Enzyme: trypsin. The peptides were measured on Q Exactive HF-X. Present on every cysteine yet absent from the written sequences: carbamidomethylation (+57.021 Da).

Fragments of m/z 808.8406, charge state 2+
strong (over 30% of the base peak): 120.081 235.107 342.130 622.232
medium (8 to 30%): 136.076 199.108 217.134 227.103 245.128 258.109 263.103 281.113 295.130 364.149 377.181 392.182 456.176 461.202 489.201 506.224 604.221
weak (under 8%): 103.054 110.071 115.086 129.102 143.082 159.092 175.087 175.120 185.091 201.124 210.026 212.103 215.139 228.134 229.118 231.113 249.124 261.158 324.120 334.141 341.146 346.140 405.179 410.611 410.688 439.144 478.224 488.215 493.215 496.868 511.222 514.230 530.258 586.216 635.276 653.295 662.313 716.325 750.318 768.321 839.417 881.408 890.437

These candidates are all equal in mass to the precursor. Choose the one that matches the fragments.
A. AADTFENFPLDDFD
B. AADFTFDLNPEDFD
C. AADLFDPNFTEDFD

Selected: B, AADFTFDLNPEDFD.

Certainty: 99%
Assigned peaks: Imm-F 120.081; internal PED 342.130; y5 622.232; y2 281.113; b3 258.109; y2-H2O 263.103; internal DFT 364.149; internal NPED 456.176; b5 506.224; internal PEDF 489.201; y5-H2O 604.221; a4 377.181; b5-H2O 488.215; internal NPE 341.146; b7 768.321; internal DFT-H2O 346.140; internal DFTF 511.222; b4 405.179; b7-H2O 750.318; internal PED-H2O 324.120; b2 143.082; b8 881.408; b6-H2O 635.276; internal ADF 334.141; a2 115.086; b6 653.295